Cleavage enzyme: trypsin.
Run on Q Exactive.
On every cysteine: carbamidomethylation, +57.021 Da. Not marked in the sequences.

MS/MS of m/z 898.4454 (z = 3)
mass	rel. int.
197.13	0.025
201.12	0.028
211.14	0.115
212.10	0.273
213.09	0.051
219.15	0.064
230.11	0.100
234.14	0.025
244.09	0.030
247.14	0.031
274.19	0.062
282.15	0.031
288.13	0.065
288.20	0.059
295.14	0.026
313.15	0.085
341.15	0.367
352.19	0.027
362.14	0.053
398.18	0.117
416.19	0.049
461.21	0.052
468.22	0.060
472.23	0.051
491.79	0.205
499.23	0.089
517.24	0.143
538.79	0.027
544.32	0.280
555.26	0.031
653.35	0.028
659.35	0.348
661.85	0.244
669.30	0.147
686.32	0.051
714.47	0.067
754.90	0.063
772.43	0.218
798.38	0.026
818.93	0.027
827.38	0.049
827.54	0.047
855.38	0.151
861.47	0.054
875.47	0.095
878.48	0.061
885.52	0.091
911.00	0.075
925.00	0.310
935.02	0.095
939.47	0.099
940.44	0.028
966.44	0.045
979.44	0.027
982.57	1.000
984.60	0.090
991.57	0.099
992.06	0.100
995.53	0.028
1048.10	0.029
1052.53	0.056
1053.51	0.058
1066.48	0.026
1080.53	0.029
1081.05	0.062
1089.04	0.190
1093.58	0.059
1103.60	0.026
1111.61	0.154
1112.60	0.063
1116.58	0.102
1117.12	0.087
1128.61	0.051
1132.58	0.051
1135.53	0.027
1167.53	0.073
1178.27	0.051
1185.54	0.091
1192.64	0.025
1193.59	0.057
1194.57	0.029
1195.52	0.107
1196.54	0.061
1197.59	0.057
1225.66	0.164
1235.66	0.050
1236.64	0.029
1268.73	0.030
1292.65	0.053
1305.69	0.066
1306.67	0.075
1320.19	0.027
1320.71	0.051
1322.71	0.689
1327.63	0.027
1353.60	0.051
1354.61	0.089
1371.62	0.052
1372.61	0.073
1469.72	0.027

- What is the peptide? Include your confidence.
  WTQTPPSWSNWPNEPLIDQQLR
P(correct): 98%
Next best: none

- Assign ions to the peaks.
  288.20 → y2
544.32 → y4
659.35 → y5
772.43 → y6
885.52 → y7
982.57 → y8
491.79 → y8^2
1111.61 → y9
1225.66 → y10
1322.71 → y11
661.85 → y11^2
754.90 → y12^2
1089.04 → y18^2
288.13 → b2
416.19 → b3
517.24 → b4
798.38 → b7
1185.54 → b10
1371.62 → b11
1305.69 → y11-NH3
653.35 → y11-NH3^2
939.47 → y15-H2O^2
1080.53 → y18-NH3^2
398.18 → b3-H2O
499.23 → b4-H2O
966.44 → b8-H2O
1167.53 → b10-H2O
1353.60 → b11-H2O
211.14 → int. PL
212.10 → int. PN
230.11 → int. TQ
244.09 → int. NE
282.15 → int. PPS
341.15 → int. PNE
468.22 → int. PPSW
555.26 → int. PPSWS
669.30 → int. PPSWSN